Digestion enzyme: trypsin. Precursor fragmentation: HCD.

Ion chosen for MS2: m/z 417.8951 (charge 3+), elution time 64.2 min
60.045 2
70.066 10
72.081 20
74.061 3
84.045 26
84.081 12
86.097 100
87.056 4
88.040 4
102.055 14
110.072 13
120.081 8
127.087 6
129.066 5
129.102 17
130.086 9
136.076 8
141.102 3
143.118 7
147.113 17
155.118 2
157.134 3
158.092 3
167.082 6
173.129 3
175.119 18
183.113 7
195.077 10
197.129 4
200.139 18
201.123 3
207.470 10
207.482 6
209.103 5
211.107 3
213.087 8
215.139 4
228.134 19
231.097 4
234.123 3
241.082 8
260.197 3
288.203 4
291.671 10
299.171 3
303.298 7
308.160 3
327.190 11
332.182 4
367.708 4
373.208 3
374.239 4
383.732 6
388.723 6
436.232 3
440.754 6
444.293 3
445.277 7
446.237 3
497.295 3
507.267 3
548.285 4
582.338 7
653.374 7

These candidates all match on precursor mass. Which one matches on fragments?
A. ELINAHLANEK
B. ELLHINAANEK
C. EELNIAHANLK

C
Compare the matched b and y ions: 2 for A, 2 for B and 12 for C.

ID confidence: 0.99
Fragment assignments:
* 74.06 = y1++
* 84.05 = imm(E-H2O)
* 84.08 = imm(K-NH3)
* 86.10 = imm(L/I)
* 87.06 = imm(N)
* 102.06 = a1
* 110.07 = imm(H)
* 129.10 = y1-H2O
* 130.09 = y1-NH3
* 147.11 = y1
* 200.14 = LN-CO internal
* 209.10 = AH internal
* 228.13 = LN internal
* 231.10 = a2
* 241.08 = b2-H2O
* 260.20 = y2
* 291.67 = y5++
* 299.17 = NIA internal
* 327.19 = y6++
* 374.24 = y3
* 383.73 = y7++
* 436.23 = NIAH internal
* 440.75 = y8++
* 445.28 = y4
* 497.30 = y9++
* 582.34 = y5
* 653.37 = y6